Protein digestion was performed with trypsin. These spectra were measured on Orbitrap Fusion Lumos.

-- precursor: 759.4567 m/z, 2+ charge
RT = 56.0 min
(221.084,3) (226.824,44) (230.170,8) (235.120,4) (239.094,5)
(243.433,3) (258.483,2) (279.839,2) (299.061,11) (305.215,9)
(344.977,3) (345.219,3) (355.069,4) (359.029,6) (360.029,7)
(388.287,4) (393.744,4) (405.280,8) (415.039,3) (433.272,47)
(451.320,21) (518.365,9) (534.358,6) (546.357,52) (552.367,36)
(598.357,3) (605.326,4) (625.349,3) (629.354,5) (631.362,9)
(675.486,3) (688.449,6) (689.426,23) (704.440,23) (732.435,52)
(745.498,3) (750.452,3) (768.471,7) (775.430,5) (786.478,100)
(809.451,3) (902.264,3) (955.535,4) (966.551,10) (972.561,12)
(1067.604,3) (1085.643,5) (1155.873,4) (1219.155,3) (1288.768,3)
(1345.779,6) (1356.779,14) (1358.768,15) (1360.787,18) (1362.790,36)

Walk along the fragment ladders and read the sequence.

Given a precursor m/z of 759.4567 and a charge of 2+, the neutral mass equals 1516.899 Da.

y ladder (C-terminus first), start = water + proton (19.018):
y1 451.320: +432.302 = K(+304.21)
y2 552.367: +101.047 = T
y3 689.426: +137.059 = H
y4 786.478: +97.052 = P
y5 972.561: +186.083 = W
y6 1085.643: +113.082 = L/I
Last y ion to whole peptide (MH+): 432.26 = Q with the terminal +304.21

The b ladder begins at 1.007 (a proton) and is read from the N-terminus:
b1 433.272: +432.265 = Q with the terminal +304.21
b2 546.357: +113.085 = L/I
b3 732.435: +186.078 = W
b5 966.551: +234.116 = a gap that fits A + Y, or F + S, or H + P (order open)
b6 1067.604: +101.053 = T
From: last b ion; to: whole peptide (MH+ - H2O); difference: 432.29 = K(+304.21)

matched_peptide = (tmtpro)-QLWPHTK(tmtpro); calculated_mass = 1516.901 Da. These steps cannot tell L from I.

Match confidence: 99%
Assignments:
  235.120 internal PH
  305.215 intact tag
  393.744 y(4)^2
  405.280 a(1)
  433.272 b(1)
  451.320 y(1)
  518.365 a(2)
  534.358 y(2)-18
  546.357 b(2)
  552.367 y(2)
  689.426 y(3)
  704.440 a(3)
  732.435 b(3)
  750.452 p-18^2
  768.471 y(4)-18
  786.478 y(4)
  955.535 y(5)-17
  966.551 b(5)
  972.561 y(5)
  1067.604 b(6)
  1085.643 y(6)